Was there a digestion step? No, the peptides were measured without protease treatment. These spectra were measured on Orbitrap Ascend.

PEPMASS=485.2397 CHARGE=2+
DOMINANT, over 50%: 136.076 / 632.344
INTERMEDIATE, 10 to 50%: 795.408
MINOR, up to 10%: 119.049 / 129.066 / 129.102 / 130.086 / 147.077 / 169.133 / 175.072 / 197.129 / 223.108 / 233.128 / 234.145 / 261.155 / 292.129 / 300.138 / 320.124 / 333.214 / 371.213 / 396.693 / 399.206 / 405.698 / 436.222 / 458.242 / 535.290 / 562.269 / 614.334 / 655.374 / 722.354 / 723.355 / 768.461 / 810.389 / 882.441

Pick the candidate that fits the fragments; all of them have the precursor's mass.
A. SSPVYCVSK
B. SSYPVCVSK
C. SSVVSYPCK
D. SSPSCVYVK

B, SSYPVCVSK. The b and y ions that match come to 6 for A, 8 for B, 3 for C and 3 for D.

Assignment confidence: firm
Assignments: 632.344 (y6), 136.076 (Y immonium), 795.408 (y7), 436.222 (y4), 300.138 (int PVC), 399.206 (int PVCV), 535.290 (y5), 320.124 (b3-H2O), 147.077 (a2), 234.145 (y2), 175.072 (b2), 129.102 (y1-H2O), 333.214 (y3), 169.133 (int PV-CO), 882.441 (y8), 614.334 (y6-H2O), 197.129 (int PV), 130.086 (y1-NH3)